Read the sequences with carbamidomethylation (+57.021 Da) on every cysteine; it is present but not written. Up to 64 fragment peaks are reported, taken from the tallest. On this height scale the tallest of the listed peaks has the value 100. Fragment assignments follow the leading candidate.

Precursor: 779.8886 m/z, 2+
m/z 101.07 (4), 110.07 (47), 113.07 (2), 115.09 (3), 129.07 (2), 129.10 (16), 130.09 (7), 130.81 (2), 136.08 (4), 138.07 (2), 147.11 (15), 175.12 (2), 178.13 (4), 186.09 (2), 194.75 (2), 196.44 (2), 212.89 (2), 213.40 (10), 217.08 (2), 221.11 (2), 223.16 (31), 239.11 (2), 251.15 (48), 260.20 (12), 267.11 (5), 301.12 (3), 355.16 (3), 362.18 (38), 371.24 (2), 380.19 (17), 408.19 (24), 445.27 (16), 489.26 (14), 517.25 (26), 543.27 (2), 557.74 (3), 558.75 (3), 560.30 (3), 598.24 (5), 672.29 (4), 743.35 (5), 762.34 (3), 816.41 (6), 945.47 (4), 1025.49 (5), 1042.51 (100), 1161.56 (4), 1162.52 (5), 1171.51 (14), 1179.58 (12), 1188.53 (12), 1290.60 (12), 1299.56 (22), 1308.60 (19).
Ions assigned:
ion	m/z
y1	147.11
y2	260.20
y4	445.27
y5	560.30
y7	816.41
y8	945.47
y9	1042.51
y10	1179.58
y11	1308.60
b2	251.15
b3	380.19
b4	517.25
b6	743.35
b9(2+)	557.74
b10	1171.51
b11	1299.56
y1-18	129.10
y1-17	130.09
y3-17	371.24
y5-17	543.27
y9-17	1025.49
y10-18	1161.56
y11-18	1290.60
b3-18	362.18
a2	223.16
a4	489.26
internal-GQ	186.09
internal-EH-28	239.11
internal-EH	267.11
internal-QDG	301.12
internal-PEQQD	598.24
Q immonium	101.07
H immonium	110.07
Peptide matches:
#1 HLEHPEQQDGQLK - 99%
PTMs: none
Mass error: +5.8 ppm
Cleavages seen: 10 of 12
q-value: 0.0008
Measured neutral mass: 1557.763 Da
Order taken from the database: H1-L2

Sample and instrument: Proteolytic enzyme: trypsin. Data acquired on Q Exactive HF.